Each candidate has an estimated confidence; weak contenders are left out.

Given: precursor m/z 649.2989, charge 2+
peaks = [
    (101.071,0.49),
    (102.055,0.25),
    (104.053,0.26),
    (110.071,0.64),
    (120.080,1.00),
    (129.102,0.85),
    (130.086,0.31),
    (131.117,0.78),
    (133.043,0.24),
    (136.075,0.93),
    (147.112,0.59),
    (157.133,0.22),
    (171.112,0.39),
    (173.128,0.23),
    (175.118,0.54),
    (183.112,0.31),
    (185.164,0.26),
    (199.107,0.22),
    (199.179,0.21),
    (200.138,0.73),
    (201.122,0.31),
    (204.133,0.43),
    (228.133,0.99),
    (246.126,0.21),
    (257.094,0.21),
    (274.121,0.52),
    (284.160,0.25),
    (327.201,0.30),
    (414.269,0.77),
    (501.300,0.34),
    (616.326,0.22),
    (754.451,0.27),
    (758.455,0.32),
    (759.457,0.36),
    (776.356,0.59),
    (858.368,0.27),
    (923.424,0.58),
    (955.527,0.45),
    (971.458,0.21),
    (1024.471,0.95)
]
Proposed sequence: IC(+57.02)TFC(+57.02)DSPLGK
Probability correct: 99%
Alternative assignments: n/a
Mods: carbamidomethylation on C2 and carbamidomethylation on C5; Chemical formula: C55H88N14O18S2; Calculated monoisotopic mass: 1296.5842 Da; Precursor mass error: -0.8 ppm; Intensity explained: 42%; Bond coverage: 8 of 10; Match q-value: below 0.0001
Annotated peaks: 120.080 F immonium, 129.102 y1-H2O, 130.086 y1-NH3, 133.043 C(cam) immonium, 147.112 y1, 204.133 y2, 246.126 a2, 274.121 b2, 414.269 y4, 501.300 y5, 616.326 y6, 776.356 y7, 923.424 y8, 1024.471 y9

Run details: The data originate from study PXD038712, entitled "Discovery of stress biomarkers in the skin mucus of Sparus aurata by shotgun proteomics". The sample derives from Sparus aurata. Recorded for this sample: material: skin mucus; treatment: hypoxia. Digestion enzyme: trypsin. The spectra were recorded on Q Exactive.